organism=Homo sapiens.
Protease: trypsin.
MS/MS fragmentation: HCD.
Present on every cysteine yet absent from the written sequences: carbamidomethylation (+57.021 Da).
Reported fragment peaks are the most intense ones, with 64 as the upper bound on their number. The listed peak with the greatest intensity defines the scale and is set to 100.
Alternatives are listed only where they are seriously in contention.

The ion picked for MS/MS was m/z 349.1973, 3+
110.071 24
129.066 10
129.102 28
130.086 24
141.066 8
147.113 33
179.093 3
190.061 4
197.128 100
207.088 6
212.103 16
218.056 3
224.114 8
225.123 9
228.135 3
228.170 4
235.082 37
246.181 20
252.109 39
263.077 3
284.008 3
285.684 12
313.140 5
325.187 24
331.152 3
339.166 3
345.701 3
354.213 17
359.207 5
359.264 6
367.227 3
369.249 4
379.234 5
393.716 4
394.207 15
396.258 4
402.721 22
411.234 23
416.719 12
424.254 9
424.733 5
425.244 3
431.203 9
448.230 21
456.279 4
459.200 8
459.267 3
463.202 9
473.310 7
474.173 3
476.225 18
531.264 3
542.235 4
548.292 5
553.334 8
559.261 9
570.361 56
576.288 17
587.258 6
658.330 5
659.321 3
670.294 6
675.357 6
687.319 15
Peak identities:
- y1, 147.113
- y3, 359.264
- y4, 473.310
- y5, 570.361
- y5 2+, 285.684
- y6 2+, 354.213
- y7 2+, 411.234
- b2, 225.123
- b3, 339.166
- b4, 476.225
- b6, 687.319
- y1-H2O, 129.102
- y1-NH3, 130.086
- y4-NH3, 456.279
- y5-NH3, 553.334
- y6-NH3 2+, 345.701
- y7-NH3 2+, 402.721
- y8-NH3 2+, 459.267
- b4-NH3, 459.200
- b6-NH3, 670.294
- a2, 197.128
- a4, 448.230
- a6, 659.321
- PN internal, 212.103
- NH-CO internal, 224.114
- LN internal, 228.135
- NH internal, 252.109
- PNVI internal, 424.254
- NHPN internal, 463.202
- Imm-H, 110.071
Call: (pyro)-QLNHPNVIK
Certainty: fairly confident, 90%
Other candidates: (pyro)-QLNHPNIVK (doubtful, 10%)
Chemical formula: C47H76N14O13 | Intensity explained: 67% | Source protein: Serine/threonine-protein kinase Nek7 (NEK7, Q8TDX7) | Protein positions: 88-96 | Protein's organism: Homo sapiens | Observed mass: 1044.570 Da